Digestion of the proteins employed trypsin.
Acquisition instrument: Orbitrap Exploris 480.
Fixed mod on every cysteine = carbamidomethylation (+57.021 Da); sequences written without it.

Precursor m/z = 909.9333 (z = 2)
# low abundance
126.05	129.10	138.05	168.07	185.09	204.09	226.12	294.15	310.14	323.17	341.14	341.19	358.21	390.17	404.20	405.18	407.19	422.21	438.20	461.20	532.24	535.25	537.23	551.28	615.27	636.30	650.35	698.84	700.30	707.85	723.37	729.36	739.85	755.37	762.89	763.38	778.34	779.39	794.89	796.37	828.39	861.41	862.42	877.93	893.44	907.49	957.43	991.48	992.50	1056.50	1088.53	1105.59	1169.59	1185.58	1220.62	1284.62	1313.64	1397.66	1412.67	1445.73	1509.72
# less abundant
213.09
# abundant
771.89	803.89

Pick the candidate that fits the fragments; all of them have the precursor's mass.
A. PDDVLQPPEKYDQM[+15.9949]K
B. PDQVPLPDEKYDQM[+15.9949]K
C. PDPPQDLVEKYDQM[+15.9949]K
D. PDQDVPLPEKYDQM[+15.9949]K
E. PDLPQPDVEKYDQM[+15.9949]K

C, sequence PDPPQDLVEKYDQM[+15.9949]K. b and y ions that find a matching peak: 12 for A, 13 for B, 21 for C, 12 for D and 14 for E.

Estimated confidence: 0.99
Ions assigned: 129.10 y1-H2O, 185.09 a2, 213.09 b2, 226.12 int PQ, 294.15 y2, 310.14 b3, 323.17 int PPQ, 358.21 y3-CH4SO, 404.20 y3-H2O, 405.18 y3-NH3, 407.19 b4, 422.21 y3, 438.20 int DPPQ, 535.25 b5, 537.23 y4, 551.28 b10-H2O^2+, 636.30 y5-CH4SO, 650.35 int PPQDLV, 700.30 y5, 723.37 y12-CH4SO^2+, 755.37 y12^2+, 771.89 y13-CH4SO^2+, 794.89 y13-H2O^2+, 803.89 y13^2+, 828.39 y6, 861.41 y14^2+, 862.42 b8, 877.93 precursor-CH4SO^2+, 893.44 y7-CH4SO, 957.43 y7, 991.48 b9, 1056.50 y8, 1105.59 y9-CH4SO, 1169.59 y9, 1220.62 y10-CH4SO, 1284.62 y10, 1397.66 b12, 1412.67 y11, 1445.73 y12-CH4SO, 1509.72 y12